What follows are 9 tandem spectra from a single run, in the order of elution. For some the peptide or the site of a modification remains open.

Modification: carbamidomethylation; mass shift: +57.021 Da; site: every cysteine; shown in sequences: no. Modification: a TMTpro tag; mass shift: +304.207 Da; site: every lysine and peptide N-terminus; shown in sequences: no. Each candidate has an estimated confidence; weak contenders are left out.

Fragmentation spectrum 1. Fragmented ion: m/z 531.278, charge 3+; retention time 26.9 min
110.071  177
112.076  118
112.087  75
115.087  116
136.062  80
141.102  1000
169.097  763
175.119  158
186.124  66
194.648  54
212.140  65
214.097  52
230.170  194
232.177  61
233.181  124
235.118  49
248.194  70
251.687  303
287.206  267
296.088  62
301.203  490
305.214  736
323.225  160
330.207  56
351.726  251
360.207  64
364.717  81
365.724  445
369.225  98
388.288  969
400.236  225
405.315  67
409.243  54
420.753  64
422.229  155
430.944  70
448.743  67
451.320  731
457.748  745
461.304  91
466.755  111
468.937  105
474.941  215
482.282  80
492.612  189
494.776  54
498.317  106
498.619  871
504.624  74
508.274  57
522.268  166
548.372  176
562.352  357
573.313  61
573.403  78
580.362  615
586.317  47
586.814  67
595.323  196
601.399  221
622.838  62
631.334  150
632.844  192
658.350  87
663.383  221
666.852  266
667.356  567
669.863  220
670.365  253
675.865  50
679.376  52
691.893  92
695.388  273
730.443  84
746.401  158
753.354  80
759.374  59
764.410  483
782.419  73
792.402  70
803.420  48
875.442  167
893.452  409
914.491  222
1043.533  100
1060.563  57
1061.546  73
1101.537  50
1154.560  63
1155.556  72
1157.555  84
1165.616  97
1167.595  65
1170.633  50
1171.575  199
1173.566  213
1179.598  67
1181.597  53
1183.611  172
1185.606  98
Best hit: WGFS[Phospho]ESLLIR
Confidence: 50%
Could also be: none
Fragment assignments: imm R-17 = 112.087; y1 = 175.119; y5(2+) = 301.203; whole tag = 305.214; y6(2+) = 365.724; y7-98(2+) = 400.236; parent-98(3+) = 498.619; y5 = 601.399; b3 = 695.388; y6 = 730.443; b4-98 = 764.410; b5-98 = 893.452; y9 = 1101.537

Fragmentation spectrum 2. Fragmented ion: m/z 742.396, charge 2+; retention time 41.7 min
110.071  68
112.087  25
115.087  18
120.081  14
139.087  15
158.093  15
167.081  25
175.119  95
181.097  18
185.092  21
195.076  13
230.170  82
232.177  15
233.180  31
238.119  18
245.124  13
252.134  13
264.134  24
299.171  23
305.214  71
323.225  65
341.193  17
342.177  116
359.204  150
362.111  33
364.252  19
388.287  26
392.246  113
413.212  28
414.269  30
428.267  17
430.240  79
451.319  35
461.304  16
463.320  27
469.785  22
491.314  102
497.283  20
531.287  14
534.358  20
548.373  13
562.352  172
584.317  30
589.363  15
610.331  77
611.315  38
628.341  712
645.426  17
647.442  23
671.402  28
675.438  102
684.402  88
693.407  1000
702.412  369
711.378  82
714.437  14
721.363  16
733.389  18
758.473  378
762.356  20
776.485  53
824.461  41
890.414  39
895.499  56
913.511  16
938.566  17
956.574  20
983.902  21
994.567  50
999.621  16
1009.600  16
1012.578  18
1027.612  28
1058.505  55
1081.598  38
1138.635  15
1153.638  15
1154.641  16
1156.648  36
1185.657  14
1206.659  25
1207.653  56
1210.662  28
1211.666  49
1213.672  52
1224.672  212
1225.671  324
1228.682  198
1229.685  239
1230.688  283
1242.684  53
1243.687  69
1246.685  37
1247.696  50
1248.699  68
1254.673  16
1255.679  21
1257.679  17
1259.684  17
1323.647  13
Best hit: SVALT[Phospho]PTAPSR
Confidence: 99%
Could also be: none
Chemical formula: C55[13C]7H108N15[15N]2O22P
Intensity explained: 52%
Bond coverage: 9 of 10
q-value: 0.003
Taxon: Homo sapiens
Order not shown by the fragments: P9-S10
Fragment assignments: imm R-17 = 112.087; y1-17 = 158.093; internal-PS-18 = 167.081; y1 = 175.119; internal-PS = 185.092; y2-17 = 245.124; whole tag = 305.214; y3-18 = 341.193; y3-17 = 342.177; y3 = 359.204; a1 = 364.252; b1 = 392.246; y4-17 = 413.212; y4 = 430.240; a2 = 463.320; b2 = 491.314; y5 = 531.287; a3 = 534.358; b3 = 562.352; y6-18 = 610.331; y6-17 = 611.315; y6 = 628.341; a4 = 647.442; b4 = 675.438; parent-98(2+) = 693.407; y7-98 = 711.378; parent-18(2+) = 733.389; b5-98 = 758.473; y8-98 = 824.461; y9-98 = 895.499; b7-98 = 956.574; y10-98 = 994.567; b8-98 = 1027.612

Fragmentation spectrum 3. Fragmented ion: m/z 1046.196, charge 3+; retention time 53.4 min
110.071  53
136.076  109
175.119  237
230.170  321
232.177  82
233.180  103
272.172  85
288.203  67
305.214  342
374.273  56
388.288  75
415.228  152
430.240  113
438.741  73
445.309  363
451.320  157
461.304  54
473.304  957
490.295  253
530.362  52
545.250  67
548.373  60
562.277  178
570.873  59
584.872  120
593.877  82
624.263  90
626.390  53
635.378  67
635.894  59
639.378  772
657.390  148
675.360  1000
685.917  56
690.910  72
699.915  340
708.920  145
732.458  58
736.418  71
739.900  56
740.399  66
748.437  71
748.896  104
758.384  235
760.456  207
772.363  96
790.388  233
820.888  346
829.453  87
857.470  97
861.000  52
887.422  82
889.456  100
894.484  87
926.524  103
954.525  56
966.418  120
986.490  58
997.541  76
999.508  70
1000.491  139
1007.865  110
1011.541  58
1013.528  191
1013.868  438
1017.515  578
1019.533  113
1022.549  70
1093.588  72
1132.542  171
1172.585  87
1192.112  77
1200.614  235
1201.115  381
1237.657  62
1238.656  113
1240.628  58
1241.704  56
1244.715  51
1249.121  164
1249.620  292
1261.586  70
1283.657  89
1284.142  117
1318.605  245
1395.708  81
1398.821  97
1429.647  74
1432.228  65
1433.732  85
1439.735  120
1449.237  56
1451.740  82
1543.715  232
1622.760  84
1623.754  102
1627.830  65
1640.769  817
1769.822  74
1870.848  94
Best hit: PAPS[Phospho]PKTEPPQGEDQVDICNLR
Confidence: 95%
Could also be: none
Chemical formula: C119[13C]14H217N32[15N]4O46PS
Intensity explained: 64%
Bond coverage: 16 of 21
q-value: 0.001
Taxon: Homo sapiens
Order not shown by the fragments: P1-A2, P3-S4, P5-K6, P10-Q11, C19-N20
Fragment assignments: y1 = 175.119; y2 = 288.203; whole tag = 305.214; a1 = 374.273; a2 = 445.309; b2 = 473.304; internal-PK = 530.362; y4-17 = 545.250; y4 = 562.277; b6-98(2+) = 584.872; internal-PPQGED = 624.263; b4-98 = 639.378; y5 = 675.360; b8-98(2+) = 699.915; b8-18(2+) = 739.900; b8-18(2+) isotope = 740.399; b9-98(2+) = 748.437; internal-PKTE = 760.456; y13(2+) = 772.363; y6 = 790.388; y14(2+) = 820.888; b11-98(2+) = 861.000; y7 = 889.456; y8-18 = 999.508; y8-17 = 1000.491; b14-98(2+) = 1011.541; parent-98(3+) = 1013.528; parent-98(3+) isotope = 1013.868; y8 = 1017.515; y9 = 1132.542; y18(2+) = 1200.614; y18(2+) isotope = 1201.115; y10 = 1261.586; y20-98(2+) = 1283.657; y11 = 1318.605; b8-98 = 1398.821; y12-17 = 1429.647; y13 = 1543.715; y14-18 = 1622.760; y14-17 = 1623.754; y14 = 1640.769; y15 = 1769.822; y16 = 1870.848

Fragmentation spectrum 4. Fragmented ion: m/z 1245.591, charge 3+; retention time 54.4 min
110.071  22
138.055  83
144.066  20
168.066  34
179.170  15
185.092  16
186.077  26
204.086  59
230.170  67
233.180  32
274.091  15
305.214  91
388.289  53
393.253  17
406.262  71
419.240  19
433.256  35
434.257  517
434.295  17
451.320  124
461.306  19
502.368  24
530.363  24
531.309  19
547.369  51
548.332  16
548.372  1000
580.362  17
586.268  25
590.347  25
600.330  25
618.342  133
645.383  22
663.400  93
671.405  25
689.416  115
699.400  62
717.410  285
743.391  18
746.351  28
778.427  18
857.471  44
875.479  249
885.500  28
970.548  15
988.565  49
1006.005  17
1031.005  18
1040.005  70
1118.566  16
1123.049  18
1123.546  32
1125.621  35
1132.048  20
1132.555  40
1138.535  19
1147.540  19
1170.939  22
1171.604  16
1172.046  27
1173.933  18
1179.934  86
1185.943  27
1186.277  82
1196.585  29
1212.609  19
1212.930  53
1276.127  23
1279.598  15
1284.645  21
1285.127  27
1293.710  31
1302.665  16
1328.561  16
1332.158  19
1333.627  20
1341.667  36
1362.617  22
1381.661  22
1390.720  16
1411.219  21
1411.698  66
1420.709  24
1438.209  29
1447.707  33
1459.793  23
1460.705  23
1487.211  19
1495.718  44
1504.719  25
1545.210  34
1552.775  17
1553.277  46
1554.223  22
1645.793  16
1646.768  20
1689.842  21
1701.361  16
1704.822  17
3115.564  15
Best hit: EPSVPASCAVSATYERS[Phospho]PS[Phospho]PAHLPDDPK isolated at M+1
Confidence: 70%
Could also be: EPSVPASCAVS[Phospho]ATYERSPS[Phospho]PAHLPDDPK isolated at M+1 (confidence 15%); EPSVPASCAVSAT[Phospho]YERSPS[Phospho]PAHLPDDPK isolated at M+1 (confidence 5%)
Taxon: Homo sapiens
Fragment assignments, taking the likeliest candidate: imm H = 110.071; internal-PS = 185.092; whole tag = 305.214; a1 = 406.262; internal-PAHL = 419.240; b1 = 434.257; y1-17 = 434.295; y1 = 451.320; y2-18 = 530.363; b2 = 531.309; y2 = 548.372; internal-PASCAV = 586.268; a3 = 590.347; b3-18 = 600.330; b3 = 618.342; y3-18 = 645.383; y3 = 663.400; a4 = 689.416; b4-18 = 699.400; b4 = 717.410; y4 = 778.427; y5-18 = 857.471; y5 = 875.479; b6 = 885.500; y6-18 = 970.548; y6 = 988.565; b17-98(2+) = 1040.005; y7 = 1125.621; b8 = 1132.555; y9 = 1293.710; b10 = 1302.665; y11-98 = 1459.793; y10 = 1460.705

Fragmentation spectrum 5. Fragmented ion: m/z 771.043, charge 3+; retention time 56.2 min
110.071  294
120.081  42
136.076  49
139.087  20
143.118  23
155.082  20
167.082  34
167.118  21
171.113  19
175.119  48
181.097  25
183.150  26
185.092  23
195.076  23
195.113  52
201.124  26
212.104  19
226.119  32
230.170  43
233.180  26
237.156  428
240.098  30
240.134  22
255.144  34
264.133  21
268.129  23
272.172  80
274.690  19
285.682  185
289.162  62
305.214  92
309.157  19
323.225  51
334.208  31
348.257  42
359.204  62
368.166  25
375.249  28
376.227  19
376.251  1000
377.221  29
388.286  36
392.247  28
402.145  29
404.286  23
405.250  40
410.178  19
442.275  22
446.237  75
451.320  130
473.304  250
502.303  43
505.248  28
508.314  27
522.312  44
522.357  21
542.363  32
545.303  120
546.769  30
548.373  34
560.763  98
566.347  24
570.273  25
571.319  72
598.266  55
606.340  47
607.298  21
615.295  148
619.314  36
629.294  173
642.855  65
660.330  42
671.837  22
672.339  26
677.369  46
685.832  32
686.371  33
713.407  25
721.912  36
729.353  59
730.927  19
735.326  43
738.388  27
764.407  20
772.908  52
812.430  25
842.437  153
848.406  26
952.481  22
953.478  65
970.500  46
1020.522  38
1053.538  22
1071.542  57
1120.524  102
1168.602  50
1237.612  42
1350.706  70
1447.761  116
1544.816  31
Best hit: APPPPIS[Phospho]PTQLS[Phospho]DVSSPR isolated at M+1
Confidence: 99%
Could also be: none
Chemical formula: C89[13C]7H159N23[15N]2O36P2
Intensity explained: 37%
Bond coverage: 8 of 17
Taxon: Homo sapiens
Order not shown by the fragments: P3-S12
Fragment assignments: y1 = 175.119; y2-17 = 255.144; y2 = 272.172; whole tag = 305.214; a1 = 348.257; y3 = 359.204; b1 = 376.251; internal-PPPI = 405.250; y4 = 446.237; b2 = 473.304; internal-PPPPI = 502.303; a3 = 542.363; y5 = 545.303; y6 = 660.330; y7-98 = 729.353; y8-98 = 842.437; y9-98 = 970.500; y10-98 = 1071.542; y11-98 = 1168.602

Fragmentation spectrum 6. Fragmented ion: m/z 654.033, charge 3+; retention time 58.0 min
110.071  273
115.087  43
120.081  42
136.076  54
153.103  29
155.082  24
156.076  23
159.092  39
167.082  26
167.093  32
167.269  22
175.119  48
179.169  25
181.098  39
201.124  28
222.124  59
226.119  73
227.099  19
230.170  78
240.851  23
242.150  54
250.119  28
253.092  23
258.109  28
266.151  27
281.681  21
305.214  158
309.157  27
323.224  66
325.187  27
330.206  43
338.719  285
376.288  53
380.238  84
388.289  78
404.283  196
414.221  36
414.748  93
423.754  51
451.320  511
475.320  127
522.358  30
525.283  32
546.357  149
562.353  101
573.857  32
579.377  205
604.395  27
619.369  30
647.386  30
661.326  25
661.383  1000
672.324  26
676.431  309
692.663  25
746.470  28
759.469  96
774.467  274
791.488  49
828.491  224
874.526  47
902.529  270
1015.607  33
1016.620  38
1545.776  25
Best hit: VAADLQLST[Phospho]PQK isolated at M+1
Confidence: 98%
Could also be: none
Chemical formula: C71[13C]14H146N17[15N]4O28P
Intensity explained: 69%
Bond coverage: 10 of 11
Taxon: Homo sapiens
Order not shown by the fragments: S8-T9
Fragment assignments: internal-LS = 201.124; internal-PQ = 226.119; internal-LQ = 242.150; internal-AAD = 258.109; y2-17(2+) = 281.681; whole tag = 305.214; y3-17(2+) = 330.206; y3(2+) = 338.719; a1 = 376.288; y4-98(2+) = 380.238; b1 = 404.283; y5-98(2+) = 423.754; y1 = 451.320; b2 = 475.320; b3 = 546.357; y2-17 = 562.353; y2 = 579.377; b4 = 661.383; y3 = 676.431; a5 = 746.470; y4-98 = 759.469; b5 = 774.467; a6 = 874.526; b6 = 902.529; b7 = 1015.607

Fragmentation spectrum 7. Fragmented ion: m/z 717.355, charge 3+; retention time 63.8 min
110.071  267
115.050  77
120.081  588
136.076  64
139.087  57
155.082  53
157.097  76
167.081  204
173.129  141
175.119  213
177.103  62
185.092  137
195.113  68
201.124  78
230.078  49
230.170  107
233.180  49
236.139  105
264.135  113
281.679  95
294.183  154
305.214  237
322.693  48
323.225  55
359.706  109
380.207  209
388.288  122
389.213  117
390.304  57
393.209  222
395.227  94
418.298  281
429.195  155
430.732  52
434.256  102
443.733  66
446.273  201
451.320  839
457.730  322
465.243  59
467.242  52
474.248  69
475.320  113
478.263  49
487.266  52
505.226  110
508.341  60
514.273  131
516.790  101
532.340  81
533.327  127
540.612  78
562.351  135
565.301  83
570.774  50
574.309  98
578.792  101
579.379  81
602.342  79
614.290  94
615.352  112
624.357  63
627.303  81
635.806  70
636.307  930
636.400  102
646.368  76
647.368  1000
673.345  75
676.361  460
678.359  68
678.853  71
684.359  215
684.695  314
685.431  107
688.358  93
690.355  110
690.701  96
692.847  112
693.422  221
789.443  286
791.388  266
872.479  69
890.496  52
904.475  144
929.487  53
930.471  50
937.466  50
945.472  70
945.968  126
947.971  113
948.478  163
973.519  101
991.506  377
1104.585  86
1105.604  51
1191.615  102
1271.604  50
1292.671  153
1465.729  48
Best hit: RGS[Phospho]GDTSISIDTEASIR isolated at M+1
Confidence: 98%
Could also be: none
Chemical formula: C78[13C]7H147N24[15N]2O36P
Intensity explained: 26%
Bond coverage: 9 of 16
Taxon: Homo sapiens
Order not shown by the fragments: R1-D5, T12-E13, A14-I16
Fragment assignments: y1 = 175.119; b3-98(2+) = 294.183; whole tag = 305.214; b4-98(2+) = 322.693; b5-98(2+) = 380.207; b5(2+) = 429.195; b6-98(2+) = 430.732; y8-18(2+) = 443.733; y4 = 446.273; b7-98(2+) = 474.248; b8-18(2+) = 570.774; b9-98(2+) = 574.309; b9-18(2+) = 614.290; y6 = 676.361; parent-98(3+) = 684.359; parent-98(3+) isotope = 684.695; b11-98(2+) = 688.358; y7 = 791.388; y8 = 904.475; y9 = 991.506; y10 = 1104.585; y11 = 1191.615; y12 = 1292.671

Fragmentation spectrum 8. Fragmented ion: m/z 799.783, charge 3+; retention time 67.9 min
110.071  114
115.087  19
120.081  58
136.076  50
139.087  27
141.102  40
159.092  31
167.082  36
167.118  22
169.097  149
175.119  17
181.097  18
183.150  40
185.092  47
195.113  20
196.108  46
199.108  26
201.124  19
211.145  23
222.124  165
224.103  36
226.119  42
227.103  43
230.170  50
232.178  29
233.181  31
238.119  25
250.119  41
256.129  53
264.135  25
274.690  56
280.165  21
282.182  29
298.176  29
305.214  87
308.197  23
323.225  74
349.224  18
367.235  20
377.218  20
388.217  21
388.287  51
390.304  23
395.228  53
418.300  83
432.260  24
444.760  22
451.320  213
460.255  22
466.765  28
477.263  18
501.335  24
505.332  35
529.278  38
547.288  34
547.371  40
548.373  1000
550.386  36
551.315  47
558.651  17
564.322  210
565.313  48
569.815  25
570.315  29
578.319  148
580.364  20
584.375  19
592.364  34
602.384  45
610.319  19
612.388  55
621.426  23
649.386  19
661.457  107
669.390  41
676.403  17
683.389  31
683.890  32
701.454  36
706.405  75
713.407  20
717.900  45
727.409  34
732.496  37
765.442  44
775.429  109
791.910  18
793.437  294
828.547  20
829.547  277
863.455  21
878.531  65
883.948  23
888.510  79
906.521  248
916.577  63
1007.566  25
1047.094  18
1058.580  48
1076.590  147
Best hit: LSSGGSITS[Phospho]PPLSPALPK
Confidence: 98%
Could also be: none
Chemical formula: C92[13C]14H180N21[15N]4O34P
Intensity explained: 61%
Bond coverage: 15 of 17
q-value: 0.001
Taxon: Homo sapiens
Order not shown by the fragments: P10-L12
Fragment assignments: internal-PA-28 = 141.102; internal-SP-18 = 167.082; internal-PP-28 = 167.118; internal-PA = 169.097; internal-PL-28 = 183.150; internal-SP = 185.092; internal-PP = 195.113; internal-SI = 201.124; internal-PL = 211.145; internal-SPA-18 = 238.119; internal-SPA = 256.129; y2(2+) = 274.690; internal-PLS-18 = 280.165; internal-PAL = 282.182; internal-PLS = 298.176; whole tag = 305.214; internal-PPL = 308.197; a1 = 390.304; internal-PPLS = 395.228; b1 = 418.300; y1 = 451.320; b2 = 505.332; y2 = 548.373; b3 = 592.364; y9(2+) = 612.388; b4 = 649.386; y3 = 661.457; b5 = 706.405; y4 = 732.496; a6 = 765.442; b6-18 = 775.429; b6 = 793.437; y5 = 829.547; a7 = 878.531; b7-18 = 888.510; b7 = 906.521; y6 = 916.577; b8 = 1007.566; b9-98 = 1076.590

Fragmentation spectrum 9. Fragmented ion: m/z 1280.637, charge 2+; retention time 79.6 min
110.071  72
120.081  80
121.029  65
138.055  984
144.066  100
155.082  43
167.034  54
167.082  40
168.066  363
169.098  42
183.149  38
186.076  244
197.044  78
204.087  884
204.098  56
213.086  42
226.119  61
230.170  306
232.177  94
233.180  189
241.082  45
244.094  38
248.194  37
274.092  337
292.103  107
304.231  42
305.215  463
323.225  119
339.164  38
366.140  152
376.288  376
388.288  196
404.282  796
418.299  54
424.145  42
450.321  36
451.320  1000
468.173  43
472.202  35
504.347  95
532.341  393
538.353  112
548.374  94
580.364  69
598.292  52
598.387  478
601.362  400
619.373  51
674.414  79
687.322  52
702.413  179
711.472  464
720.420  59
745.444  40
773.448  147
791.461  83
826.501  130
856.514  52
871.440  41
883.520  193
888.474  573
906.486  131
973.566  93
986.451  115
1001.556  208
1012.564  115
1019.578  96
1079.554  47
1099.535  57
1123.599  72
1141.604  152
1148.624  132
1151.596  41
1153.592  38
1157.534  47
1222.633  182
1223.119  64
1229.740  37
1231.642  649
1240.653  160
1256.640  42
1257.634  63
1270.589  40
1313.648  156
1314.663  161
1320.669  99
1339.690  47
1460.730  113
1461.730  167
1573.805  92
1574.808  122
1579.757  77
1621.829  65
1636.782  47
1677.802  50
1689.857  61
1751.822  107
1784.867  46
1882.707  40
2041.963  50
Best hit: VQST[Phospho]ADIFGDEEGDLFK isolated at M+1
Confidence: 80%
Could also be: VQS[Phospho]TADIFGDEEGDLFK isolated at M+1 (confidence 15%)
Fragment assignments, taking the likeliest candidate: imm F = 120.081; whole tag = 305.215; a1 = 376.288; b1 = 404.282; y1 = 451.320; a2 = 504.347; b2 = 532.341; y2 = 598.387; b3-18 = 601.362; b3 = 619.373; b4-98 = 702.413; y3 = 711.472; b5-98 = 773.448; y4 = 826.501; y5 = 883.520; b6-98 = 888.474; b6 = 986.451; b7-98 = 1001.556; y6 = 1012.564; b7 = 1099.535; y7-18 = 1123.599; y7 = 1141.604; b8-98 = 1148.624; y8 = 1256.640; y8 isotope = 1257.634; y9 = 1313.648; b10-98 = 1320.669; y10 = 1460.730; y10 isotope = 1461.730; y11 = 1573.805; y11 isotope = 1574.808

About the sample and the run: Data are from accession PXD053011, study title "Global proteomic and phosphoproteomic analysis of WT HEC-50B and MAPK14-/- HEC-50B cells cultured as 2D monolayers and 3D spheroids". Biological source: Homo sapiens. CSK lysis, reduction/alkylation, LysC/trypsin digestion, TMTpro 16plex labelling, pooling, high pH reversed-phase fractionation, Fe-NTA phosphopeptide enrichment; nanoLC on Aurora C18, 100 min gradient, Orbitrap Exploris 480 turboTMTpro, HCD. Experimental condition: strain: HEC-50B; material: cells; time: 12 days culture; extract: phosphopeptides (Fe-NTA enrichment); mixed conditions: wild type and MAPK14 knockout, 2D monolayer and 3D spheroid; fraction: 1. Cleavage enzyme: trypsin. The peptide ions were fragmented by HCD; the mass spectrometer was Orbitrap Exploris 480.